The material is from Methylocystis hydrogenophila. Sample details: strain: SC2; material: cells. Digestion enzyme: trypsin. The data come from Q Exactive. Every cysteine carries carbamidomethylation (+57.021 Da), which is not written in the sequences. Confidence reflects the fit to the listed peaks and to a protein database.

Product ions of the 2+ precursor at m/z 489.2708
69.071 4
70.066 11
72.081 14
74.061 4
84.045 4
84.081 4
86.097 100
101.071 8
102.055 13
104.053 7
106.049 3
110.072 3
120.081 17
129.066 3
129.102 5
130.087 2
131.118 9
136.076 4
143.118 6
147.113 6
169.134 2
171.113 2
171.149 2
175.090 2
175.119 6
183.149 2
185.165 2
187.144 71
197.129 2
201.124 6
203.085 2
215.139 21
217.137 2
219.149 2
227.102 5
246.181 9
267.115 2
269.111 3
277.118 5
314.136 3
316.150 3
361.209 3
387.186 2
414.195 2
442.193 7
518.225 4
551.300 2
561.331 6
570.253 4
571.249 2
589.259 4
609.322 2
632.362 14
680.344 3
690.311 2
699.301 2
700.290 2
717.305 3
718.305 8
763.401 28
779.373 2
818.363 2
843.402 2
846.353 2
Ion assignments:
imm. V	72.081
a1+	74.061
imm. K-NH3	84.081
imm. L/I	86.097
imm. M	104.053
y1-H2O+	129.102
y1-NH3+	130.087
y1+	147.113
MA-CO internal	175.090
a2+	187.144
b2-H2O+	197.129
SL internal	201.124
MA internal	203.085
b2+	215.139
y2+	246.181
SLD internal	316.150
y3+	361.209
ASLD internal	387.186
y6+	632.362
y7+	763.401
Top candidate: TLMASLDVK (99%)
Modifications: none; Theoretical neutral mass: 976.5263 Da; Precursor error: +0.7 ppm; Matched intensity: 63%; Source protein: Signal recognition particle protein (ffh, A0ABX6EHS4); Observed mass: 976.527 Da; Order not fixed by the main ion series: T1-L2, A4-L6